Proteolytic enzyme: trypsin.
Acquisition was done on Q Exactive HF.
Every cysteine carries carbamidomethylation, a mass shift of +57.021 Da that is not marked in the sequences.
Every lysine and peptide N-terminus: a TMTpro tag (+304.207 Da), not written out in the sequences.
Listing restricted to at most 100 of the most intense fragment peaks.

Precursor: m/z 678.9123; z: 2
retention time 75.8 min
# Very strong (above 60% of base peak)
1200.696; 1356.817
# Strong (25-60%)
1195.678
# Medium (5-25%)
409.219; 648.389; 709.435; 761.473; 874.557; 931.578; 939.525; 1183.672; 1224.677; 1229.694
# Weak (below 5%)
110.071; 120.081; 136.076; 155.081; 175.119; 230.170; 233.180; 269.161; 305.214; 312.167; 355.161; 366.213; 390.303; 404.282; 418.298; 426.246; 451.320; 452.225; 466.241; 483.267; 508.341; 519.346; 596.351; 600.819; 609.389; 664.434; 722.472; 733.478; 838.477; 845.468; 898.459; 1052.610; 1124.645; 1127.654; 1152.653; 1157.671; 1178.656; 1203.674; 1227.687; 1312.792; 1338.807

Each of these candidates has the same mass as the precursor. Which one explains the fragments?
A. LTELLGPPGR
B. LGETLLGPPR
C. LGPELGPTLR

Select A (LTELLGPPGR). The number of matched b and y ions is 13 for A, 5 for B and 3 for C.

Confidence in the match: very strong
Assignments:
1356.817,parent
939.525,y(9)
931.578,b(6)
761.473,b(4)
709.435,y(7)
648.389,b(3)
409.219,y(4)-NH3
874.557,b(5)
418.298,b(1)
175.119,y(1)
483.267,y(5)
426.246,y(4)
305.214,tag ion
466.241,y(5)-NH3
596.351,y(6)
838.477,y(8)
390.303,a(1)
312.167,y(3)-NH3
519.346,b(2)
733.478,a(4)